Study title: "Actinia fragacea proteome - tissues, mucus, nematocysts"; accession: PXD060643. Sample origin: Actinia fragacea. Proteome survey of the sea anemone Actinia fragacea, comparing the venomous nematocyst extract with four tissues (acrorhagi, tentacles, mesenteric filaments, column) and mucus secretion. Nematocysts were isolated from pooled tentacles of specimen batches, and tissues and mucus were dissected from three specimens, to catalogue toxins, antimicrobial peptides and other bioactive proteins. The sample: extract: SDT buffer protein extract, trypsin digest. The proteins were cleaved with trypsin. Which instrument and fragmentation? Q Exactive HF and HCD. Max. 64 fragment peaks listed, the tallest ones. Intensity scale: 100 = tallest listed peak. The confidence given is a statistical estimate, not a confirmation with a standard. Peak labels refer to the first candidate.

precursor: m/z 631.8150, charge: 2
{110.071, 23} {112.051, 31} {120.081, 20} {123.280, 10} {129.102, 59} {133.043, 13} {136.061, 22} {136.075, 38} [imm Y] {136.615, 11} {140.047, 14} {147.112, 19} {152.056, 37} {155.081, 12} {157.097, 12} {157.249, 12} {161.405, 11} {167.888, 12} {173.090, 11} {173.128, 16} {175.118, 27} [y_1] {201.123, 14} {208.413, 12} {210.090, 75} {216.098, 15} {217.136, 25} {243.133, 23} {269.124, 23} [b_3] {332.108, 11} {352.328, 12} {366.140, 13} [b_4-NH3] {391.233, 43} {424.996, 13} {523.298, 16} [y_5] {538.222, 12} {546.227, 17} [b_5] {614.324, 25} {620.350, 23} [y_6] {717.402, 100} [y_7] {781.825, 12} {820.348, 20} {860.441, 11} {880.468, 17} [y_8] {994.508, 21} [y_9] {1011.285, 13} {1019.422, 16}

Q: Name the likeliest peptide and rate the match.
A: NPGNYPPPGPPR (0.99)

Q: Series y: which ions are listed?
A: y1, y5, y6, y7, y8 and y9.

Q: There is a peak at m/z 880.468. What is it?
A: For m/z 880.468, the assignment is y_8: the last 8 residues (YPPPGPPR), charge 1+.

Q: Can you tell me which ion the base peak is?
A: The signal at m/z 717.402 corresponds to y_7, namely the last 7 residues (PPPGPPR), charge 1+.